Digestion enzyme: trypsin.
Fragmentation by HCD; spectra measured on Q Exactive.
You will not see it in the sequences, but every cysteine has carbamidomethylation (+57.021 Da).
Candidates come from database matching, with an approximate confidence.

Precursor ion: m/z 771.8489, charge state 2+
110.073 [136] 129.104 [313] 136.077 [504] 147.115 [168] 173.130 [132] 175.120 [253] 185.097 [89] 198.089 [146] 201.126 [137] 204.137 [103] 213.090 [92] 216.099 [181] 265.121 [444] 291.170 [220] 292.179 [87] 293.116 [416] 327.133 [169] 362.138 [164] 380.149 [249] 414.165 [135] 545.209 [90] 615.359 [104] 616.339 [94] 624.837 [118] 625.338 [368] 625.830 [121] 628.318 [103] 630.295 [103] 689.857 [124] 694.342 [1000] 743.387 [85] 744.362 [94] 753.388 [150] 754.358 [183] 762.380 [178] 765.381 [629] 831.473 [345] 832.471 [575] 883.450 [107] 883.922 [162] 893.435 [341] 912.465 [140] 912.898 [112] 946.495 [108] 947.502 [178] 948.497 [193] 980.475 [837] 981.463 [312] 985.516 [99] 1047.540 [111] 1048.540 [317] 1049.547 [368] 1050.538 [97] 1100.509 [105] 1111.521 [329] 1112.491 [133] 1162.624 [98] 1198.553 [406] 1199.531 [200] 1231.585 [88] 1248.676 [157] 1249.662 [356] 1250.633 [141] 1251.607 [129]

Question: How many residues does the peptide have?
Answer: A total of 14 residues.

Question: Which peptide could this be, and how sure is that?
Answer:
1) GGTESMSQAPYCVR [very high, 99%]

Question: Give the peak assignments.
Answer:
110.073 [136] [?] 129.104 [313] [?] 136.077 [504] [immonium Y] 147.115 [168] [?] 173.130 [132] [?] 175.120 [253] [y1] 185.097 [89] [?] 198.089 [146] [b3-H2O] 201.126 [137] [?] 204.137 [103] [?] 213.090 [92] [?] 216.099 [181] [b3] 265.121 [444] [?] 291.170 [220] [?] 292.179 [87] [?] 293.116 [416] [?] 327.133 [169] [b4-H2O] 362.138 [164] [?] 380.149 [249] [?] 414.165 [135] [b5-H2O] 545.209 [90] [b6-H2O] 615.359 [104] [?] 616.339 [94] [?] 624.837 [118] [?] 625.338 [368] [?] 625.830 [121] [?] 628.318 [103] [?] 630.295 [103] [?] 689.857 [124] [?] 694.342 [1000] [y5] 743.387 [85] [?] 744.362 [94] [?] 753.388 [150] [?] 754.358 [183] [?] 762.380 [178] [?] 765.381 [629] [y6] 831.473 [345] [?] 832.471 [575] [?] 883.450 [107] [?] 883.922 [162] [?] 893.435 [341] [y7] 912.465 [140] [?] 912.898 [112] [?] 946.495 [108] [?] 947.502 [178] [?] 948.497 [193] [?] 980.475 [837] [y8] 981.463 [312] [?] 985.516 [99] [?] 1047.540 [111] [?] 1048.540 [317] [?] 1049.547 [368] [?] 1050.538 [97] [?] 1100.509 [105] [?] 1111.521 [329] [y9] 1112.491 [133] [?] 1162.624 [98] [?] 1198.553 [406] [y10] 1199.531 [200] [?] 1231.585 [88] [?] 1248.676 [157] [?] 1249.662 [356] [?] 1250.633 [141] [?] 1251.607 [129] [?]

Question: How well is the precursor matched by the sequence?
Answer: We calculate m/z 771.8374, so the error is +14.9 ppm.

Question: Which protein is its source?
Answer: 3-ketoacyl-CoA thiolase, mitochondrial (ACAA2, P42765), residues 117 to 130.

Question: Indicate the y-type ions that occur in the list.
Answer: y1, y5, y6, y7, y8, y9 and y10.

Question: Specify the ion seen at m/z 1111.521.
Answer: At m/z 1111.521 the ion is y9, which denotes the last 9 residues (MSQAPYCVR), charge 1+.